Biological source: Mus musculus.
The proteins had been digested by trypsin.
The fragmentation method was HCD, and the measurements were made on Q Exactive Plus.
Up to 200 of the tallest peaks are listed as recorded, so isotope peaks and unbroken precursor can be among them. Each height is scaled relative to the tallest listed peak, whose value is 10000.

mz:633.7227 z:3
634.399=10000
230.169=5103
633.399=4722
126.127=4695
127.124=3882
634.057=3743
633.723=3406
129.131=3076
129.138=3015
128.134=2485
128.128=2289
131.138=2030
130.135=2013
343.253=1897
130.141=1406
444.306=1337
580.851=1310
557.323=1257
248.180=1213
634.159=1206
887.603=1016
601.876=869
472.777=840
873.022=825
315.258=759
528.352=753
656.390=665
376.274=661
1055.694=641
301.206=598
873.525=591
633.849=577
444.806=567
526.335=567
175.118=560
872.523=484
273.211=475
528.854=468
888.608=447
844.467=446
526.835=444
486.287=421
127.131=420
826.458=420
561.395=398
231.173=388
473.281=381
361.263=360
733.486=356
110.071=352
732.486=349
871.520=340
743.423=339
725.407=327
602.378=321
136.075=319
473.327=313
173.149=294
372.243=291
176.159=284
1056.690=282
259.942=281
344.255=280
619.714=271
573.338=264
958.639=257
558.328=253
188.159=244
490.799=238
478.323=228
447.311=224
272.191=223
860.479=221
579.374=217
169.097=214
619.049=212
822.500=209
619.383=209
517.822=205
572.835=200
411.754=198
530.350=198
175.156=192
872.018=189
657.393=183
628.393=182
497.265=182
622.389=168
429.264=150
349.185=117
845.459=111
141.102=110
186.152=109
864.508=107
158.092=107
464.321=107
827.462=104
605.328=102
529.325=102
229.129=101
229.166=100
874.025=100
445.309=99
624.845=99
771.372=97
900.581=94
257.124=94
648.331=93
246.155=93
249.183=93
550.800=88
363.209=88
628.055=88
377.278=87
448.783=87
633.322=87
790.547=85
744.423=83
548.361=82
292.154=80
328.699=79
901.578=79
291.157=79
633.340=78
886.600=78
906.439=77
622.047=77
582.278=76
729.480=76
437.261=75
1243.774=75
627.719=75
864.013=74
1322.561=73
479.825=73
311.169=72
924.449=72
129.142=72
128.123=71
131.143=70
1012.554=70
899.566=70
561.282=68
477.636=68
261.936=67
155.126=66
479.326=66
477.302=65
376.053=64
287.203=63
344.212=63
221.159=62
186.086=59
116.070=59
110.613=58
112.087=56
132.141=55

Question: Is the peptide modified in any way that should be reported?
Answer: Modified: yes (a TMT 6/10/11-plex tag on the N-terminus, a TMT 6/10/11-plex tag on K13 and a TMT 6/10/11-plex tag on K14).

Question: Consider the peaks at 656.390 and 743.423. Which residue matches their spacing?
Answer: Here the gap is 87.033, a match for serine (S) with its residue mass of 87.032.

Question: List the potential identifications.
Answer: (+229.16)-AAGGAVSTPAPGK(+229.16)K(+229.16)
P(correct): 0.99

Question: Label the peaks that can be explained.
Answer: tag reporter 126.127, tag reporter 127.124, tag reporter 127.131, tag reporter 128.123, tag reporter 128.128, tag reporter 128.134, tag reporter 129.131, tag reporter 129.138, tag reporter 129.142, tag reporter 130.135, tag reporter 130.141, tag reporter 131.138, tag reporter 131.143, tag reporter isotope 132.141, internal-AGG 186.086, whole tag 230.169, whole tag isotope 231.173, internal-AGGA 257.124, a1 273.211, b1 301.206, b2 372.243, y1 376.274, y1 isotope 377.278, b3 429.264, y4²⁺ 444.306, y4²⁺ isotope 444.806, y4²⁺ 2nd isotope 445.309, y5²⁺ 479.825, b4 486.287, y6²⁺ 528.352, y6²⁺ isotope 528.854, a5 529.325, b5 557.323, b5 isotope 558.328, y8²⁺ 622.389, prec-H2O³⁺ 627.719, prec-H2O³⁺ isotope 628.055, a6 628.393, prec³⁺ 633.723, prec³⁺ isotope 634.057, b6 656.390, b6 isotope 657.393, b7-H2O 725.407, b7 743.423, b7 isotope 744.423, y3 790.547, b8-H2O 826.458, b8-H2O isotope 827.462, b8 844.467, y4 887.603, y4 isotope 888.608, y5 958.639, b10 1012.554, y6 1055.694, y6 isotope 1056.690, y8 1243.774

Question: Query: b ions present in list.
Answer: b1, b2, b3, b4, b5, b6, b7, b8 and b10.